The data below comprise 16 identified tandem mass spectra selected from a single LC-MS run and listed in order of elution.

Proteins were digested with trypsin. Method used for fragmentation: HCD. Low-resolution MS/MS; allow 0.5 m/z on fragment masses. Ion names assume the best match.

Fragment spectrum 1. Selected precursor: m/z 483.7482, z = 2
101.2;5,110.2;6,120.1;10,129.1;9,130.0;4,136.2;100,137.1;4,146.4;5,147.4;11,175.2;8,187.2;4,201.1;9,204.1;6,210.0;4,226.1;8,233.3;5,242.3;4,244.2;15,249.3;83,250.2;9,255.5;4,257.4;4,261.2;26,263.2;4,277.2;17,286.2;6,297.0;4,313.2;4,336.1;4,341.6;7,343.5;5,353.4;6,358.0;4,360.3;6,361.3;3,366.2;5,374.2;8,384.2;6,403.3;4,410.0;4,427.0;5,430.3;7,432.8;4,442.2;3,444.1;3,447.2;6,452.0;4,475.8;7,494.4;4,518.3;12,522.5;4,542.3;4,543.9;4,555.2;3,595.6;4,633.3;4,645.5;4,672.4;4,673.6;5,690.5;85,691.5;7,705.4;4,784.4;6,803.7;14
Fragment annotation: [(147.4, "y1"), (261.2, "y2"), (360.3, "y3"), (518.3, "y5"), (690.5, "y7"), (803.7, "y8"), (277.2, "b2"), (129.1, "y1-18"), (244.2, "y2-17"), (430.3, "y4-17"), (672.4, "y7-18"), (249.3, "a2"), (691.5, "y7 iso1")]
Best match: YLGDASVNK (very high, 99%)
Theoretical neutral mass: 965.4818 Da
Bonds covered: 6 of 8
Order not fixed by the main ion series: G3-D4, A5-S6

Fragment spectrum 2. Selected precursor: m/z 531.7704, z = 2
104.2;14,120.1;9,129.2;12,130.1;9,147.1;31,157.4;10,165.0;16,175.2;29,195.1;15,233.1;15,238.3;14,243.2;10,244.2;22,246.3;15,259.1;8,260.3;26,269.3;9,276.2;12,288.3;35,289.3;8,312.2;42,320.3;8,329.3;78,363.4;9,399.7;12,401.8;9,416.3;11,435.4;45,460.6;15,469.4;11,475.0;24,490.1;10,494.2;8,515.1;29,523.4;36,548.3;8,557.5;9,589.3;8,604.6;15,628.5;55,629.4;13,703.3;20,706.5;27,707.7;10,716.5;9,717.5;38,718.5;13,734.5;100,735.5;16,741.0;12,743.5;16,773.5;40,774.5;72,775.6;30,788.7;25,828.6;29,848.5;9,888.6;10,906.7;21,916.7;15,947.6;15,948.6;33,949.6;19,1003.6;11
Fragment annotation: [(175.2, "y1"), (329.3, "y3"), (628.5, "y6"), (743.5, "y7"), (906.7, "y8"), (320.3, "b2"), (435.4, "b3"), (548.3, "b4"), (734.5, "b6"), (888.6, "b8"), (716.5, "b6-18"), (129.2, "a1"), (629.4, "y6 iso1"), (735.5, "b6 iso1")]
Best match: RYDLGEPGR (very high, 99%)
Theoretical neutral mass: 1061.5254 Da
Bonds covered: 6 of 8
Order not fixed by the main ion series: G5-E6, P7-G8

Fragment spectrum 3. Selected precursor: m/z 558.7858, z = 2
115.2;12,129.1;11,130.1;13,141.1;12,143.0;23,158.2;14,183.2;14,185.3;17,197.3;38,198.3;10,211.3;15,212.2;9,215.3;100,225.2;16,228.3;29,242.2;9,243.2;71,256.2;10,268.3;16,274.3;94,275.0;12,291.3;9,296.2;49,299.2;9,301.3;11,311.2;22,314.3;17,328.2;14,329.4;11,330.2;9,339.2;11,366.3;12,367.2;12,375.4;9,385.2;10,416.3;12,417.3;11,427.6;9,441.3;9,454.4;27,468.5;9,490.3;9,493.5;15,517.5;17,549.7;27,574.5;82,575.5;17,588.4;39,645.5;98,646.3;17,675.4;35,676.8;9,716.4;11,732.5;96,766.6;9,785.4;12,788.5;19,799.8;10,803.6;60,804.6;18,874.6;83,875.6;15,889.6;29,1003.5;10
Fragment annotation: [(274.3, "y2"), (517.5, "y5"), (574.5, "y6"), (645.5, "y7"), (732.5, "y8"), (803.6, "y9"), (874.6, "y10"), (243.2, "b2"), (314.3, "b3"), (385.2, "b4"), (225.2, "b2-18"), (296.2, "b3-18"), (454.4, "b5-18"), (215.3, "a2"), (575.5, "y6 iso1"), (804.6, "y9 iso1"), (875.6, "y10 iso1")]
Best match: ELAASAGAGDVR (very high, 99%)
Theoretical neutral mass: 1115.5571 Da
Bonds covered: 7 of 11
Order not fixed by the main ion series: E1-L2, A8-D10, V11-R12

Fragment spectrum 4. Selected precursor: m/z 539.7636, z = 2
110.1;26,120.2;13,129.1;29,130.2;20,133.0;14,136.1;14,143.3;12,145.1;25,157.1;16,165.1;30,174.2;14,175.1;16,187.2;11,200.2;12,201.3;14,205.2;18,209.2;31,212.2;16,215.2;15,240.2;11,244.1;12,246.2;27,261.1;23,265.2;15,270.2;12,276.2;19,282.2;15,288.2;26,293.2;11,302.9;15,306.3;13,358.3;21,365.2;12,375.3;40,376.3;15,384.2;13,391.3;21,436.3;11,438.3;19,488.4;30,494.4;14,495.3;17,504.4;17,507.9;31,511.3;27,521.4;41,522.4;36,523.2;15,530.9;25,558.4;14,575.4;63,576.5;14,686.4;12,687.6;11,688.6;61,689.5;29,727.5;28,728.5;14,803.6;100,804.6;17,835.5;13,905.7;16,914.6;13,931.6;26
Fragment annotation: [(175.1, "y1"), (246.2, "y2"), (375.3, "y3"), (488.4, "y4"), (575.4, "y5"), (688.6, "y6"), (803.6, "y7"), (931.6, "y8"), (276.2, "b2"), (391.3, "b3"), (504.4, "b4"), (358.3, "y3-17"), (558.4, "y5-17"), (914.6, "y8-17"), (686.4, "b6-18"), (120.2, "a1"), (530.9, "precursor-18^2"), (576.5, "y5 iso1"), (689.5, "y6 iso1"), (804.6, "y7 iso1")]
Best match: M[Oxidation]QDLSLEAR (very high, 99%)
Theoretical neutral mass: 1077.5125 Da
Bonds covered: 8 of 8
Order not fixed by the main ion series: none

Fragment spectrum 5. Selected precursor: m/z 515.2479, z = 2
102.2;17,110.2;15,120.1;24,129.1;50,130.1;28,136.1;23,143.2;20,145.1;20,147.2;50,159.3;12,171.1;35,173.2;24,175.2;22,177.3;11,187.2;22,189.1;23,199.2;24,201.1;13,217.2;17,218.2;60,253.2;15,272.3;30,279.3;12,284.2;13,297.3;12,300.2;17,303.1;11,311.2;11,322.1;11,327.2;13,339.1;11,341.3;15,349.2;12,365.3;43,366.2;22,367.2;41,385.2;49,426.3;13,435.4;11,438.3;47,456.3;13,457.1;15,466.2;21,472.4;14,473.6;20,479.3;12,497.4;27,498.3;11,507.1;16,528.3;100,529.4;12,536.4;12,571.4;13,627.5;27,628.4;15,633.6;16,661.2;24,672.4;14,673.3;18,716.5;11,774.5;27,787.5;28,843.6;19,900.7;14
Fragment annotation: [(147.2, "y1"), (218.2, "y2"), (365.3, "y3"), (528.3, "y4"), (627.5, "y5"), (843.6, "y7"), (187.2, "b2"), (129.1, "y1-18"), (284.2, "b3-18"), (385.2, "b4-18"), (102.2, "a1"), (120.1, "immonium F"), (136.1, "immonium Y"), (529.4, "y4 iso1")]
Best match: EGDTVYFAK (very high, 99%)
Theoretical neutral mass: 1028.4815 Da
Bonds covered: 6 of 8
Order not fixed by the main ion series: E1-G2, D3-T4

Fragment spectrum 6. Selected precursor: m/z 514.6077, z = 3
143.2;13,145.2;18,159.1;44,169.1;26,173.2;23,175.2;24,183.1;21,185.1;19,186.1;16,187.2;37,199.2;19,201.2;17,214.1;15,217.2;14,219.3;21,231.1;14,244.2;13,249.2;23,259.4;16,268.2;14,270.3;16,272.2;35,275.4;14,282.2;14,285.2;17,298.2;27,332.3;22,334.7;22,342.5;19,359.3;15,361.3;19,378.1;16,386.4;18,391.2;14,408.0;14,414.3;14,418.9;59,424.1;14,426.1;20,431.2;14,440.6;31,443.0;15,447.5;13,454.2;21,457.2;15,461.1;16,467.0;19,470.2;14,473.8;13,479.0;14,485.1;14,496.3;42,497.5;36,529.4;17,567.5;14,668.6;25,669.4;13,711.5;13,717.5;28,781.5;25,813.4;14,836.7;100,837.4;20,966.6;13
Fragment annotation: [(175.2, "y1"), (359.3, "y3"), (496.3, "y4"), (567.5, "y5"), (668.6, "y6"), (836.7, "y8"), (418.9, "y8^2"), (187.2, "b2"), (270.3, "y2-18"), (298.2, "b3-18"), (159.1, "a2"), (669.4, "y6 iso1")]
Best match: VSEFTAAPATAHAIR (very high, 99%)
Theoretical neutral mass: 1540.7998 Da
Bonds covered: 7 of 14
Order not fixed by the main ion series: V1-S2, E3-A7, P8-A9, A13-I14

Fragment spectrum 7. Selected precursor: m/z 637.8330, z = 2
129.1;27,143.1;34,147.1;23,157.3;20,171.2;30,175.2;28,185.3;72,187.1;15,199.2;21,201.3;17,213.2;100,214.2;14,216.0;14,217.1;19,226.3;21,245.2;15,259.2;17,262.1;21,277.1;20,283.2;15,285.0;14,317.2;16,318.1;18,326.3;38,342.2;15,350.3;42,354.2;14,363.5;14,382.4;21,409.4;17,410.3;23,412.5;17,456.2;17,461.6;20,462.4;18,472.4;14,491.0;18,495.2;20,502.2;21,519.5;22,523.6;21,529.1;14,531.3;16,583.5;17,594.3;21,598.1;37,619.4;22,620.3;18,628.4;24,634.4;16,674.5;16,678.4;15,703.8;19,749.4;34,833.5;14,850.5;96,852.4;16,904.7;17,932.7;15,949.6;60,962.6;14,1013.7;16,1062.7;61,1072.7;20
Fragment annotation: [(175.2, "y1"), (519.5, "y4"), (634.4, "y5"), (749.4, "y6"), (850.5, "y7"), (949.6, "y8"), (1062.7, "y9"), (213.2, "b2"), (326.3, "b3"), (157.3, "y1-18"), (259.2, "y2-17"), (502.2, "y4-17"), (185.3, "a2")]
Best match: VLLVTDDENTR (very high, 99%)
Theoretical neutral mass: 1273.6514 Da
Bonds covered: 7 of 10
Order not fixed by the main ion series: V1-L2, E8-T10

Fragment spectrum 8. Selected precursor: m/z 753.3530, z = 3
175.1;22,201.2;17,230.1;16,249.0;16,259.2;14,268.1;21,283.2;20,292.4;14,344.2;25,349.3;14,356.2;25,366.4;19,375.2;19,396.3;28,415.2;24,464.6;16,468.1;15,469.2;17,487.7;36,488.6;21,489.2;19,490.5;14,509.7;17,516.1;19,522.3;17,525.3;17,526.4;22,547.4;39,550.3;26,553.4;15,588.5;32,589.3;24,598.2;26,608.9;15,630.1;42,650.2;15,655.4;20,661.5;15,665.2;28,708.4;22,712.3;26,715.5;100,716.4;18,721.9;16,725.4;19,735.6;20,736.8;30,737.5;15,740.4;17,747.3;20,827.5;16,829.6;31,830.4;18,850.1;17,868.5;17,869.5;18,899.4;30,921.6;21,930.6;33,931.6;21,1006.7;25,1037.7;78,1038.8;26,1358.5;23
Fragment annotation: [(175.1, "y1"), (490.5, "y5"), (547.4, "y6"), (715.5, "y8"), (829.6, "y9"), (930.6, "y10"), (201.2, "b2"), (550.3, "b5"), (736.8, "b7"), (1037.7, "b10"), (665.2, "b12^2"), (716.4, "y8 iso1"), (830.4, "y9 iso1"), (931.6, "y10 iso1"), (1038.8, "b10 iso1")]
Best match: SIVIHADADDYQTNPAGNSGGR (high, 90%)
Theoretical neutral mass: 2257.0360 Da
Bonds covered: 10 of 21
Order not fixed by the main ion series: S1-I2, V3-H5, A6-D7, A8-D10, Y11-Q12, P15-A16, N18-G21

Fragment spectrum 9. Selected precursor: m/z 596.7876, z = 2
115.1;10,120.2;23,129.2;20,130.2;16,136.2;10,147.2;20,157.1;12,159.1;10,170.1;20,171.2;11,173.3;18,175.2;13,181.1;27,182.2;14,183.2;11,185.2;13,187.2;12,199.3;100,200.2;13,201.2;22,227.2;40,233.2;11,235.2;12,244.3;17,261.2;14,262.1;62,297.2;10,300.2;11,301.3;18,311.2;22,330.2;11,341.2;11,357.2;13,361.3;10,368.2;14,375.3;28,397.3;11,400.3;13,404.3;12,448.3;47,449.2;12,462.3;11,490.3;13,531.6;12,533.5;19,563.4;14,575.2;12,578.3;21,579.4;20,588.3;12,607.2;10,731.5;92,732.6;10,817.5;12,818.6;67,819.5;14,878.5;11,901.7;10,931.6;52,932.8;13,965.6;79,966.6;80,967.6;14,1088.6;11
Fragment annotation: [(147.2, "y1"), (244.3, "y2"), (301.3, "y3"), (448.3, "y4"), (563.4, "y5"), (731.5, "y7"), (818.6, "y8"), (931.6, "y9"), (262.1, "b2"), (375.3, "b3"), (462.3, "b4"), (129.2, "y1-18"), (227.2, "y2-17"), (357.2, "b3-18"), (120.2, "immonium F"), (449.2, "y4 iso1"), (732.6, "y7 iso1"), (819.5, "y8 iso1"), (932.8, "y9 iso1")]
Best match: NM[Oxidation]LSPADFGPK (very high, 99%)
Theoretical neutral mass: 1191.5594 Da
Bonds covered: 8 of 10
Order not fixed by the main ion series: N1-M2, P5-A6

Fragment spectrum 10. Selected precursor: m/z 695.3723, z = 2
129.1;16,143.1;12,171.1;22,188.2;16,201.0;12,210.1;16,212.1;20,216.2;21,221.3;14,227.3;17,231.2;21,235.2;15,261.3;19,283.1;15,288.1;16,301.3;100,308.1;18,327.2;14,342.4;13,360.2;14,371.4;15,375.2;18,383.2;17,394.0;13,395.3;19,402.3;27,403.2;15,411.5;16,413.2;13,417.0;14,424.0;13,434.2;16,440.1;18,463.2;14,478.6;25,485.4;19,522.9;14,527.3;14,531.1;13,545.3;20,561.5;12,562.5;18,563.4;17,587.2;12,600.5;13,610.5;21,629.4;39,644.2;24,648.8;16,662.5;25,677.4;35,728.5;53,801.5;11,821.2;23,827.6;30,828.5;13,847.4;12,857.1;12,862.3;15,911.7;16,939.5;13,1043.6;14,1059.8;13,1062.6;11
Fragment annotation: [(301.3, "y3"), (402.3, "y4"), (629.4, "y7"), (728.5, "y8"), (827.6, "y9"), (478.6, "y10^2"), (662.5, "b6"), (545.3, "b5-18"), (828.5, "y9 iso1")]
Best match: EFGTQVVAGVTPGK (high, 90%)
Theoretical neutral mass: 1388.7300 Da
Bonds covered: 6 of 13
Order not fixed by the main ion series: E1-T4, A8-V10, P12-K14

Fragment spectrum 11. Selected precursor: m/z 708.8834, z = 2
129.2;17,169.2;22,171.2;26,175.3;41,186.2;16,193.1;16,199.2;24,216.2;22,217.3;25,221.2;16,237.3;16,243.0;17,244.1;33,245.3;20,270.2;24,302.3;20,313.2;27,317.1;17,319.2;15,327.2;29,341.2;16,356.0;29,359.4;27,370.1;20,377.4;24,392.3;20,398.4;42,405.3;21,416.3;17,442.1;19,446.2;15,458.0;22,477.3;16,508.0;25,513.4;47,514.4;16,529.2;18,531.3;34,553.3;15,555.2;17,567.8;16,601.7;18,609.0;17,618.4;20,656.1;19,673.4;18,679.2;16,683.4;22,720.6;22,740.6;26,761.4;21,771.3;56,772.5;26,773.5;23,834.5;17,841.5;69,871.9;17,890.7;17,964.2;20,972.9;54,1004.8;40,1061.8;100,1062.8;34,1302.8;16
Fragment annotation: [(175.3, "y1"), (359.4, "y3"), (513.4, "y5"), (683.4, "y7"), (740.6, "y8"), (841.5, "y9"), (1004.8, "y10"), (1061.8, "y11"), (531.3, "y11^2"), (673.4, "y14^2"), (171.2, "b2"), (514.4, "y5 iso1"), (1062.8, "y11 iso1")]
Best match: AVGQGYTGGLGPLAR (very high, 99%)
Theoretical neutral mass: 1415.7521 Da
Bonds covered: 10 of 14
Order not fixed by the main ion series: G3-Q4, G9-L10, G11-P12, L13-A14

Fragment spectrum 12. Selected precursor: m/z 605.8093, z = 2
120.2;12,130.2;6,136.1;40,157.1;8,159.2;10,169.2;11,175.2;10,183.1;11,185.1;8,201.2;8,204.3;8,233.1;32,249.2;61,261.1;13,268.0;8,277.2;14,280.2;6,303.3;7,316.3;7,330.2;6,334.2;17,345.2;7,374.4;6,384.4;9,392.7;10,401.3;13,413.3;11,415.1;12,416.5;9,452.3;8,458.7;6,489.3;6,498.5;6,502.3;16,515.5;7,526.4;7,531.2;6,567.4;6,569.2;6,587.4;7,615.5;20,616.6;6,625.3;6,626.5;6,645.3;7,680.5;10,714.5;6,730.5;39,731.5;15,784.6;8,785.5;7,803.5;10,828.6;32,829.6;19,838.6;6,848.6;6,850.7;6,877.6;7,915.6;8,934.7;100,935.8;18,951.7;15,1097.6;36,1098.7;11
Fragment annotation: [(175.2, "y1"), (401.3, "y3"), (502.3, "y4"), (615.5, "y5"), (730.5, "y6"), (877.6, "y7"), (934.7, "y8"), (1097.6, "y9"), (277.2, "b2"), (334.2, "b3"), (157.1, "y1-18"), (384.4, "y3-17"), (316.3, "b3-18"), (249.2, "a2"), (120.2, "immonium F"), (136.1, "immonium Y"), (616.6, "y5 iso1"), (731.5, "y6 iso1"), (935.8, "y8 iso1"), (1098.7, "y9 iso1")]
Best match: IYGFDITPER (very high, 99%)
Theoretical neutral mass: 1209.6030 Da
Bonds covered: 8 of 9
Order not fixed by the main ion series: P8-E9

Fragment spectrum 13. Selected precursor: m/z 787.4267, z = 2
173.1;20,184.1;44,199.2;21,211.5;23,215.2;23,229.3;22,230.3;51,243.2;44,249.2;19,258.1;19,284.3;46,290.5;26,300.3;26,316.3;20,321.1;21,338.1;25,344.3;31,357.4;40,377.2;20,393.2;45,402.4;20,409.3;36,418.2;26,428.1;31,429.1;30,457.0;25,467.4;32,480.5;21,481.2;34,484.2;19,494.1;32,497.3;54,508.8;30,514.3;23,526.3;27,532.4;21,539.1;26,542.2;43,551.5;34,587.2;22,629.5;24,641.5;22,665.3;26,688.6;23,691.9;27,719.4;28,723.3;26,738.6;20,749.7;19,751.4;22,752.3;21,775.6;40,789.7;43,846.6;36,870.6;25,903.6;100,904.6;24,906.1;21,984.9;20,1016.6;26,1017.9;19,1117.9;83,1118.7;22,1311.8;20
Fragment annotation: [(789.7, "y7"), (846.6, "y8"), (903.6, "y9"), (1016.6, "y10"), (1117.9, "y11"), (243.2, "b2"), (215.2, "a2"), (904.6, "y9 iso1"), (1118.7, "y11 iso1")]
Best match: LEDVTLGGPVFDLAK (high, 90%)
Theoretical neutral mass: 1572.8399 Da
Bonds covered: 6 of 14
Order not fixed by the main ion series: L1-E2, D3-V4, P9-K15

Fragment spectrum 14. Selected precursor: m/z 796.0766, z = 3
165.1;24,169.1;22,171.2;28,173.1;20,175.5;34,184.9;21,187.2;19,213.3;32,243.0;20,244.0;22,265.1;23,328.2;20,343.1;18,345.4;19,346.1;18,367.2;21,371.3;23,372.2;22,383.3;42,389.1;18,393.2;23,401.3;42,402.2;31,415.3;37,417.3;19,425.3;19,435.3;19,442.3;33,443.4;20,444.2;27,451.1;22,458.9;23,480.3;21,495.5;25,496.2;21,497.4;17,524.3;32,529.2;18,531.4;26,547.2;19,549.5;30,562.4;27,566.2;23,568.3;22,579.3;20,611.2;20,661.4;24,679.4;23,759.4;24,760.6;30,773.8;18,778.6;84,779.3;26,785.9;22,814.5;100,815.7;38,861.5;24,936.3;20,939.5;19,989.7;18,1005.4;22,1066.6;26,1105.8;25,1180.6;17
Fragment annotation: [(175.5, "y1"), (389.1, "y3"), (531.4, "y5"), (814.5, "y8"), (579.3, "y11^2"), (244.0, "b2"), (529.2, "b5"), (1066.6, "b10"), (371.3, "y3-18"), (383.3, "b4-17"), (815.7, "y8 iso1")]
Best match: ENGVEPEVVLYLETPADAATLR (high, 90%)
Theoretical neutral mass: 2385.2064 Da
Bonds covered: 8 of 21
Order not fixed by the main ion series: E1-N2, G3-E5, P6-L10, L12-T14, P15-D17, T20-L21

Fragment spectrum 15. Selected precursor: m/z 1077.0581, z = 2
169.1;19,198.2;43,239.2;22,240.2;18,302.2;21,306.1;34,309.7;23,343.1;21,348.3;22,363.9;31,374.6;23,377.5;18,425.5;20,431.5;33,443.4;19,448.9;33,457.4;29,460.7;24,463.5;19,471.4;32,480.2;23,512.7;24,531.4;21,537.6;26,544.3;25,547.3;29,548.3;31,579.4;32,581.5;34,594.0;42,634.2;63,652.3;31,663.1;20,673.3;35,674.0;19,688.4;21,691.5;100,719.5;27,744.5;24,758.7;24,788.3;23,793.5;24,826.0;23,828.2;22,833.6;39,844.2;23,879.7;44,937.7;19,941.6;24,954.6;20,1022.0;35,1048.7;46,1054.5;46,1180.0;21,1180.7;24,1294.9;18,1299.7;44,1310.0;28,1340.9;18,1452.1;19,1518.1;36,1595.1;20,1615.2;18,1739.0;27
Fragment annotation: [(431.5, "y4"), (691.5, "y6"), (833.6, "y8"), (531.4, "y10^2"), (1310.0, "y12"), (1739.0, "y17"), (744.5, "y7-18")]
Best match: VFPAPGAGFTFDIAAPYGLNK (high, 90%)
Theoretical neutral mass: 2152.0993 Da
Bonds covered: 6 of 20
Order not fixed by the main ion series: V1-A4, P5-F9, T10-F11, D12-I13, P16-Y17, G18-K21

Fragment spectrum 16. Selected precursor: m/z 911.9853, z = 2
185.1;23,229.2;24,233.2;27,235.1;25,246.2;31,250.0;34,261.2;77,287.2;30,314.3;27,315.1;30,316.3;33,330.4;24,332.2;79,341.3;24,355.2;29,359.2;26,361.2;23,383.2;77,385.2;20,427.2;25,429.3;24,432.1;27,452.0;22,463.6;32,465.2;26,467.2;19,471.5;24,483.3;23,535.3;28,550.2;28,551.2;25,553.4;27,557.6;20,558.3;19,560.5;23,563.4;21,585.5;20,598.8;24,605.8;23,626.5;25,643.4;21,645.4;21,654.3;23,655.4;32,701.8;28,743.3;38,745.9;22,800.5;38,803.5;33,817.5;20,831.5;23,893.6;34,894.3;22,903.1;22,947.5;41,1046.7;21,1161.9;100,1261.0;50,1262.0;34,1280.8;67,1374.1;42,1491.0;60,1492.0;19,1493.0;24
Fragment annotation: [(246.2, "y2"), (359.2, "y3"), (557.6, "y5"), (800.5, "y8"), (947.5, "y9"), (1046.7, "y10"), (1161.9, "y11"), (1261.0, "y12"), (1374.1, "y13"), (235.1, "b2"), (563.4, "b6"), (229.2, "y2-17"), (341.3, "y3-18"), (361.2, "b4-18"), (432.1, "b5-18"), (535.3, "a6"), (903.1, "precursor-18^2"), (1262.0, "y12 iso1")]
Best match: SM[Oxidation]GSALVDVFDAGVVLVK (very high, 99%)
Theoretical neutral mass: 1821.9546 Da
Bonds covered: 10 of 17
Order not fixed by the main ion series: S1-M2, G3-A5, D11-G13, V17-K18